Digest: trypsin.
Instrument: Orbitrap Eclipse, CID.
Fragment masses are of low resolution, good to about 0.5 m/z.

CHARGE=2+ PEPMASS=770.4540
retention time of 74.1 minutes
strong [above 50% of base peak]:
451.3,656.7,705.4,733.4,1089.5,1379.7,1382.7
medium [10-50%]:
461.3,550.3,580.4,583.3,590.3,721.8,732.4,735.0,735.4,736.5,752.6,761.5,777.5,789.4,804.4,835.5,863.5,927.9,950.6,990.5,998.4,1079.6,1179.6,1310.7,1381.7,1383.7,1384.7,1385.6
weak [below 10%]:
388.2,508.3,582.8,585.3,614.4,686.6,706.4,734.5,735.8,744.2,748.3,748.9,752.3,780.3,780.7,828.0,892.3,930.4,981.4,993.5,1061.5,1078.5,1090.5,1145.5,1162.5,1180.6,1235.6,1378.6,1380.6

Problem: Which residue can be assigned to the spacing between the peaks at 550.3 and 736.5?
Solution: The match is tryptophan (W): gap 186.2, residue mass 186.1.

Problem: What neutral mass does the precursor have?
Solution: The m/z less the proton mass (1.00728), all multiplied by 2, is 1538.893 Da.

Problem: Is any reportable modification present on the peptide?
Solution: Modified: yes (a TMTpro tag on the N-terminus and a TMTpro tag on K8).

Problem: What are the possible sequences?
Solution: [TMTpro]-GVEDVWVK[TMTpro]
Posterior probability: 0.99

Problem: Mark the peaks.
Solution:
451.3: y1
461.3: b2
550.3: y2
590.3: b3
705.4: b4
706.4: b4+i
736.5: y3
761.5: parent-H2O²⁺
804.4: b5
835.5: y4
950.6: y5
990.5: b6
1079.6: y6
1089.5: b7
1090.5: b7+i

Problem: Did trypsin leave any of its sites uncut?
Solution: Zero.

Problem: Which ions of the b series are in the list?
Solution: b2, b3, b4, b5, b6 and b7.

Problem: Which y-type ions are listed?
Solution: y1, y2, y3, y4, y5 and y6.